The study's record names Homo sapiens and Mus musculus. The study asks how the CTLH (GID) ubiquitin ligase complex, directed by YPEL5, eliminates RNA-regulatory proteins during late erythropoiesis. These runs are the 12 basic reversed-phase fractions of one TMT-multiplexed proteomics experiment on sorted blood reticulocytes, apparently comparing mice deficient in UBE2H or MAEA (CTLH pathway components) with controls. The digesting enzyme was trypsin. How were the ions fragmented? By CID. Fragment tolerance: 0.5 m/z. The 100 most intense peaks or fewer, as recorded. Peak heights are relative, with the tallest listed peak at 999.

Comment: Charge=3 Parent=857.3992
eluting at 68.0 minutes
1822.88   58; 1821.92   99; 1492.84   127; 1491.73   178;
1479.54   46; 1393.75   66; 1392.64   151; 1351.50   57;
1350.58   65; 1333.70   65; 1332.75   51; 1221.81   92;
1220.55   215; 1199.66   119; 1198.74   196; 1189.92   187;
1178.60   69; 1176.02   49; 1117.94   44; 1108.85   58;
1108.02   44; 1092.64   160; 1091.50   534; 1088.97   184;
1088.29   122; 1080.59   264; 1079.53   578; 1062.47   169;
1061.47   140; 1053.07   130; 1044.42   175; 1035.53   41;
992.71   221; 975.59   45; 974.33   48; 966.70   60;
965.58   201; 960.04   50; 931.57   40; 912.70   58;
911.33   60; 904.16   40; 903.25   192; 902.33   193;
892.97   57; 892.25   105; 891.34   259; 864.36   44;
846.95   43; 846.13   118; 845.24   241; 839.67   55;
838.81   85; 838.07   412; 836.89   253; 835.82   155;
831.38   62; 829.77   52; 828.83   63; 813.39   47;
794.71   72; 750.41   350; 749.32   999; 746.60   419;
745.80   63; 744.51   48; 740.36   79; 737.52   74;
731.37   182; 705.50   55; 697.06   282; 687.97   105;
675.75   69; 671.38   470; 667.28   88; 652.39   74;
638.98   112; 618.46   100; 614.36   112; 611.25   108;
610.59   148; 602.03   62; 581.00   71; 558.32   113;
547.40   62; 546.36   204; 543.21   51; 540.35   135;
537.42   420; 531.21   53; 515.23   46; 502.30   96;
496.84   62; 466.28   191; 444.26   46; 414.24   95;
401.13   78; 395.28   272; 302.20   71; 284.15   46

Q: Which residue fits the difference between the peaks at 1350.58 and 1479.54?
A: Here the gap is 128.96, a match for glutamate (E) with its residue mass of 129.04.

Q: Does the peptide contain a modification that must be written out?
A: Yes, modified as follows: a TMT 6/10/11-plex tag on the N-terminus and carbamidomethylation on C3.

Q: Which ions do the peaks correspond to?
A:
- y3, 395.28
- y4, 466.28
- y5, 652.39
- y6, 749.32
- y7, 864.36
- y8, 965.58
- y9, 1079.53
- y9++, 540.35
- y10, 1178.60
- y12, 1350.58
- y12++, 675.75
- y13, 1479.54
- y13++, 740.36
- b3, 618.46
- b4, 705.50
- b5, 891.34
- b6, 992.71
- b7, 1091.50
- b7++, 546.36
- b8, 1220.55
- b10, 1392.64
- b10++, 697.06
- b11, 1491.73
- b11++, 746.60
- b14, 1821.92
- b15++, 960.04
- b16++, 1053.07
- b17++, 1088.97
- b19++, 1198.74
- y9-H2O, 1061.47
- y9-NH3, 1062.47
- b10-H2O++, 687.97
- b11-H2O++, 737.52
- b18-H2O++, 1108.02
- y6-H2O or y13-H2O++, 731.37
- y6 isotope, 750.41
- b5 isotope, 892.25
- y8 isotope, 966.70
- y9 isotope, 1080.59
- b7 isotope, 1092.64
- y12 isotope, 1351.50
- b10 isotope, 1393.75
- b11 isotope, 1492.84
- b14 isotope, 1822.88

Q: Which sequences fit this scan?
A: (+229.16)-EVC(+57.02)SWTVEGDVNTDPWAGYR
Certainty: almost certain

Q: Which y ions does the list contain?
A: y3, y4, y5, y6, y7, y8, y9, y10, y12 and y13.

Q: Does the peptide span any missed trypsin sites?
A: No.

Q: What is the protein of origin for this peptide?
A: Methionine aminopeptidase 1 (Metap1, Q8BP48, Mus musculus), residues 63 to 82.